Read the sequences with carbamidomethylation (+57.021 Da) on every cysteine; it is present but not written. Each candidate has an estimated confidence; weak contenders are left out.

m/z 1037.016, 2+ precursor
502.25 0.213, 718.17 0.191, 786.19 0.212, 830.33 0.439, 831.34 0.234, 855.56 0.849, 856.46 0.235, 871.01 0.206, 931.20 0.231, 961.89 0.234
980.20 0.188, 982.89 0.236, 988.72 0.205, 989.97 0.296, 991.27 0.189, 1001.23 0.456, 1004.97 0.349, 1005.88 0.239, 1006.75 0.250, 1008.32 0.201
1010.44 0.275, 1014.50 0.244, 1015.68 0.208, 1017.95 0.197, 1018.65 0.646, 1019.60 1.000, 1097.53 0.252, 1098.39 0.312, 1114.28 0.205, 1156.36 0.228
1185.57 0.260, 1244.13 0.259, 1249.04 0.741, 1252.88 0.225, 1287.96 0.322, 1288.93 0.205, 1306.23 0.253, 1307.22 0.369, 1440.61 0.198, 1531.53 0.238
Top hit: VEVDVDEQDDVSQILLEK (confidence 60%)
Precursor neutral mass: 2072.017 Da
Labelled peaks:
502.25 0.213 y4, 718.17 0.191 ?, 786.19 0.212 b7, 830.33 0.439 y7, 831.34 0.234 y7 isotope, 855.56 0.849 ?, 856.46 0.235 ?, 871.01 0.206 ?, 931.20 0.231 ?, 961.89 0.234 ?
980.20 0.188 ?, 982.89 0.236 ?, 988.72 0.205 ?, 989.97 0.296 ?, 991.27 0.189 ?, 1001.23 0.456 ?, 1004.97 0.349 ?, 1005.88 0.239 ?, 1006.75 0.250 ?, 1008.32 0.201 ?
1010.44 0.275 ?, 1014.50 0.244 ?, 1015.68 0.208 ?, 1017.95 0.197 ?, 1018.65 0.646 ?, 1019.60 1.000 ?, 1097.53 0.252 ?, 1098.39 0.312 ?, 1114.28 0.205 ?, 1156.36 0.228 ?
1185.57 0.260 ?, 1244.13 0.259 ?, 1249.04 0.741 ?, 1252.88 0.225 ?, 1287.96 0.322 ?, 1288.93 0.205 ?, 1306.23 0.253 ?, 1307.22 0.369 ?, 1440.61 0.198 b13-H2O, 1531.53 0.238 y13

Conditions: Proteins were proteolysed with trypsin. Fragmentation mode: CID. Fragment m/z values are accurate only to about 0.5.